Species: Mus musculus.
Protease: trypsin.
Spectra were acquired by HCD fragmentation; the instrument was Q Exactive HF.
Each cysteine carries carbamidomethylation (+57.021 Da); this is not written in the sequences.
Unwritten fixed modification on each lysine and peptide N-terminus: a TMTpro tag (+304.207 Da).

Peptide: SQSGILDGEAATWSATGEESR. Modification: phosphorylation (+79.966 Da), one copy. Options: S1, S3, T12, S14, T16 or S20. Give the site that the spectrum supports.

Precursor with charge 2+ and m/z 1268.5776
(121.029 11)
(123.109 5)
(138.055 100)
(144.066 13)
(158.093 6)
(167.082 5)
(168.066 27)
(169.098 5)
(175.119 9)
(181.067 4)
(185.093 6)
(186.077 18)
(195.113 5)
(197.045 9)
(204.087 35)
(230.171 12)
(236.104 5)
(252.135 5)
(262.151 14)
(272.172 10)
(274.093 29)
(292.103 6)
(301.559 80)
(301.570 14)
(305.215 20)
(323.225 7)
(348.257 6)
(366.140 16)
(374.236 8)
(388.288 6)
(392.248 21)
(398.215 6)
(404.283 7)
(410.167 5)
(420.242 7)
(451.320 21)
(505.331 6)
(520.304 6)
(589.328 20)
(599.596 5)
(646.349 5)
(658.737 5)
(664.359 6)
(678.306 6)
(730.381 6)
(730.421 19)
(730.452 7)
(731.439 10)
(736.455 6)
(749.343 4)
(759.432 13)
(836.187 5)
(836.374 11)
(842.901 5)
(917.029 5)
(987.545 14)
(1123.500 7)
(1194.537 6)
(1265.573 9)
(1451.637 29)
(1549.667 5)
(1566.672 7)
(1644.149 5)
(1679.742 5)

Position of the modification: S3. Written out: SQS(+79.97)GILDGEAATWSATGEESR. Placement on S3 fits b1 at 392.248 and b2 at 520.304; placement on S1 does not. Fits S3, not T12: y10 at 1123.500, y12 at 1265.573 and y14 at 1451.637. It is S3, and not S14, that fits y8 at 836.374, y12 at 1265.573 and y14 at 1451.637.

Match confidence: confident, 98%
Marked peaks:
175.119,y1
262.151,y2
678.306,y6
749.343,y7
836.374,y8
1123.500,y10
1194.537,y11
1265.573,y12
1451.637,y14
1566.672,y15
1679.742,y16
392.248,b1
520.304,b2
158.093,y1-NH3
589.328,b3-H3PO4
646.349,b4-H3PO4
759.432,b5-H3PO4
987.545,b7-H3PO4
305.215,whole tag